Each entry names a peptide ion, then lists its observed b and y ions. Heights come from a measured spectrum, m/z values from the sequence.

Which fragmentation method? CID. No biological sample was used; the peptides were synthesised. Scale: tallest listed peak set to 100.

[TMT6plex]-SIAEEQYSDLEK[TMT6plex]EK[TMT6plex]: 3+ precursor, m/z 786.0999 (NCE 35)
BEGIN PEAKS
552.855[100] y5^2
991.619[32] y4
1252.589[32] b9
376.276[27] y1
964.007[27] y12^2
431.792[23] y3^2
863.967[23] y10^2
991.012[23] b13^2
1020.549[23] y13^2
1050.531[23] b7
887.467[18] b6
926.491[18] b12^2
430.286[14] b2
505.318[14] y2
610.369[14] y6^2
630.366[14] b4
653.885[14] y7^2
735.416[14] y8^2
759.409[14] b5
317.202[9] b1
501.323[9] b3
862.576[9] y3
928.488[9] y11^2
1494.716[9] b11
496.313[5] y4^2
799.445[5] y9^2
1104.703[5] y5
1219.730[5] y6
END PEAKS

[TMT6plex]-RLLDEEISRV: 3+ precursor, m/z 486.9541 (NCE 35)
BEGIN PEAKS
364.237[100] b4^2
732.389[27] y6
493.279[11] b6^2
603.346[11] y5
474.303[10] y4
428.758[7] b5^2
549.821[7] b7^2
593.337[7] b8^2
361.219[5] y3
306.723[3] b3^2
193.639[2] b1^2
847.416[2] y7
250.181[1] b2^2
END PEAKS